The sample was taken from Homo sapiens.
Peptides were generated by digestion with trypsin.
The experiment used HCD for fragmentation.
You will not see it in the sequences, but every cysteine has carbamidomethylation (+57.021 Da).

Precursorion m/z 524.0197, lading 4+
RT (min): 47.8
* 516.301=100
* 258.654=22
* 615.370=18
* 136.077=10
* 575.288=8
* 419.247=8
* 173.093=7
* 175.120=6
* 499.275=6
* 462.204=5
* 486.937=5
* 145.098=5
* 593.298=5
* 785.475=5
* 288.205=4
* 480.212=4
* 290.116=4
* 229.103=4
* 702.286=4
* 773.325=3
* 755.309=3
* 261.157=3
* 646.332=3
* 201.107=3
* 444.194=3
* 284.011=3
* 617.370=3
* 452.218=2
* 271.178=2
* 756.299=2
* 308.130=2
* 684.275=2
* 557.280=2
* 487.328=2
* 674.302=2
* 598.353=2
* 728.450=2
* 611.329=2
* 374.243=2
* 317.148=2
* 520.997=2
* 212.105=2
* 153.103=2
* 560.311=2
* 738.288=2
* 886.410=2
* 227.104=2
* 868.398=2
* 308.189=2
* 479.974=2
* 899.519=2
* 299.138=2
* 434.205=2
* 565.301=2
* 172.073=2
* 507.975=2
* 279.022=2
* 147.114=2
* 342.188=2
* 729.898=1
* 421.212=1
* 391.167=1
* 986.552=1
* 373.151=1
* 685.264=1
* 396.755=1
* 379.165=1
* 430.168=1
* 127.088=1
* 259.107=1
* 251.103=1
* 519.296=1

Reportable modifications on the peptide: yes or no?
Negative.

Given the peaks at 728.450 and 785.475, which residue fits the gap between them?
The separation is 57.025, consistent with glycine (G) at residue mass 57.021.

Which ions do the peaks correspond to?
175.120 = y1, 288.205 = y2, 419.247 = y3, 516.301 = y4, 258.654 = y4^2+, 615.370 = y5, 308.189 = y5^2+, 728.450 = y6, 785.475 = y7, 899.519 = y8, 986.552 = y9, 173.093 = b2, 317.148 = b4, 480.212 = b5, 593.298 = b6, 271.178 = y2-NH3, 499.275 = y4-NH3, 212.105 = b3-H2O, 299.138 = b4-H2O, 462.204 = b5-H2O, 575.288 = b6-H2O, 145.098 = a2, 452.218 = a5, 565.301 = a6, 172.073 = int NG, 201.107 = int PM-CO, 229.103 = int PM, 251.103 = int SY, 259.107 = int GNS, 342.188 = int PML, 373.151 = int NGNS, 421.212 = int GSYI, 136.077 = Imm-Y

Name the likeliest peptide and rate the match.
ATGSYIAGTNGNSNGLVPMLR (0.99)

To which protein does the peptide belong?
Ribonucleoside-diphosphate reductase large subunit (RRM1, P23921), residues 257 to 277.

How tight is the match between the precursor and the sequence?
Compared with the calculated m/z (524.0166), the error amounts to +6.0 ppm.